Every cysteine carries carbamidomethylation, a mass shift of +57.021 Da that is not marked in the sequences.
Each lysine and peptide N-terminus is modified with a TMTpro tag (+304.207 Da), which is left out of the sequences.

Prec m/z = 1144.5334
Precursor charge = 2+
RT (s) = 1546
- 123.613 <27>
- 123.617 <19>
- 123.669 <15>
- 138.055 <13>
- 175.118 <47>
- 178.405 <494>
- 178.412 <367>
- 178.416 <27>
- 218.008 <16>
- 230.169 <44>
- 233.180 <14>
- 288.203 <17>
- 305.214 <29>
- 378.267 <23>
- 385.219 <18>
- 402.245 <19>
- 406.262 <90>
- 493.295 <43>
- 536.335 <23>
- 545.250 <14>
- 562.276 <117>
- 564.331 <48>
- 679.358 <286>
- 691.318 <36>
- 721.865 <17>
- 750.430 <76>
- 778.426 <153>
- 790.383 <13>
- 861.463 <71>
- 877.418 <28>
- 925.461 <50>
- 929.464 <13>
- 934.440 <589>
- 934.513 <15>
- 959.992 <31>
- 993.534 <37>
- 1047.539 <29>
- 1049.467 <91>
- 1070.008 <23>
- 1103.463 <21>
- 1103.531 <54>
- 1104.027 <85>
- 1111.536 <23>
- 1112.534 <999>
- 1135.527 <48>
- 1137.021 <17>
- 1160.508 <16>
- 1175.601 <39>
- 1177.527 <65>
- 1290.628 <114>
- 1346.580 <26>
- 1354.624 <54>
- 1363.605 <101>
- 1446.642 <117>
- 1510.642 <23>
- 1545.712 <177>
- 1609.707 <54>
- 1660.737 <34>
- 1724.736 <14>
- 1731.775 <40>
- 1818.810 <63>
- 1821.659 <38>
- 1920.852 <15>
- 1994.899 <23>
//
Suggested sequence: TSADVM[Oxidation]WQDGSVECNIR
ID confidence: very strong
Theoretical neutral mass: 2287.0534 Da | Intensity explained: 73% | Cleavages seen: 16 of 16 | Protein: (E3-independent) E2 ubiquitin-conjugating enzyme (UBE2O, Q9C0C9) | Position in protein: 553-569 | Taxon: Homo sapiens | Observed mass: 2287.052 Da | Termini: one end was not made by the enzyme
Annotation:
p-CH4SO(2+)	1112.534
y_8	934.440
b_4	679.358
y_13-CH4SO	1545.712
b_5	778.426
y_4	562.276
y_12-CH4SO	1446.642
b_9-CH4SO	1290.628
y_11	1363.605
y_9	1049.467
b_1	406.262
a_5	750.430
b_6-CH4SO	861.463
y_10	1177.527
y_16-CH4SO	1818.810
b_9	1354.624
y_13	1609.707
b_6	925.461
p-H2O(2+)	1135.527
b_3	564.331
y_1	175.118
b_2	493.295
y_15-CH4SO	1731.775
b_8-CH4SO	1175.601
y_5	691.318
y_14-CH4SO	1660.737
tag ion	305.214
b_7-CH4SO	1047.539
y_7	877.418
y_11-NH3	1346.580
a_1	378.267
y_12	1510.642
a_3	536.335
b_7	1111.536
y_3	402.245
y_3-NH3	385.219
y_2	288.203
y_10-NH3	1160.508
y_14	1724.736
y_4-NH3	545.250
y_6	790.383

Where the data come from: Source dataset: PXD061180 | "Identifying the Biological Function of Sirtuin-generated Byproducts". Species sampled: Homo sapiens. The protein sample was treated with trypsin for digestion. These are HCD spectra acquired on Orbitrap Fusion Lumos.